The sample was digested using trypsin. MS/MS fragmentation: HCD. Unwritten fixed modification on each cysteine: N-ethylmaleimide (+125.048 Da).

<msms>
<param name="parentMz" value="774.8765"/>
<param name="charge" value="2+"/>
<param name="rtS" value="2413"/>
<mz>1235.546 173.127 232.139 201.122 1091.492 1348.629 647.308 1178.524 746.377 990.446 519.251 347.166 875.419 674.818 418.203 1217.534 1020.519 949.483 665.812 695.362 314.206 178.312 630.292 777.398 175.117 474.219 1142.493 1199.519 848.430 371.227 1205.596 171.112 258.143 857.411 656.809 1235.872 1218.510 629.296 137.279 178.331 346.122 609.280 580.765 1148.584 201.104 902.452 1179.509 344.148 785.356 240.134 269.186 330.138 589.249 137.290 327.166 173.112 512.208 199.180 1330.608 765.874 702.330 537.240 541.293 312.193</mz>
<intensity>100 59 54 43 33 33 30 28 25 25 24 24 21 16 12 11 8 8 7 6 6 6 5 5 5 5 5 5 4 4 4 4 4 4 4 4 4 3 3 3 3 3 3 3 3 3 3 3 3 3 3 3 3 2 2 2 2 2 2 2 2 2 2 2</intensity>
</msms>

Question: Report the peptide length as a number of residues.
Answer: Length: 15 residues.

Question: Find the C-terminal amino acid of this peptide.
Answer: Arginine, symbol R.

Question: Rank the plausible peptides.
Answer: SIIGSTDEVQTADGR
Posterior probability: 0.99

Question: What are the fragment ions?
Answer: 171.112 = internal IG | 173.127 = a2+ | 175.117 = y1+ | 201.122 = b2+ | 232.139 = y2+ | 240.134 = internal IGS-H2O | 258.143 = internal IGS | 314.206 = b3+ | 330.138 = y3-NH3+ | 346.122 = internal TDE | 347.166 = y3+ | 371.227 = b4+ | 418.203 = y4+ | 519.251 = y5+ | 537.240 = y10-H2O++ | 541.293 = b6-H2O+ | 580.765 = y11-H2O++ | 629.296 = y6-H2O+ | 647.308 = y6+ | 665.812 = y13-H2O++ | 674.818 = y13++ | 746.377 = y7+ | 765.874 = parent-H2O++ | 857.411 = y8-H2O+ | 875.419 = y8+ | 902.452 = b9+ | 990.446 = y9+ | 1091.492 = y10+ | 1178.524 = y11+ | 1217.534 = y12-H2O+ | 1218.510 = y12-NH3+ | 1235.546 = y12+ | 1330.608 = y13-H2O+ | 1348.629 = y13+

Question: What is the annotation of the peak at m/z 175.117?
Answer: The ion y1+ accounts for m/z 175.117: the last residue (R), charge 1+.

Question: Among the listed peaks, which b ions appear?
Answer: b2, b3, b4 and b9.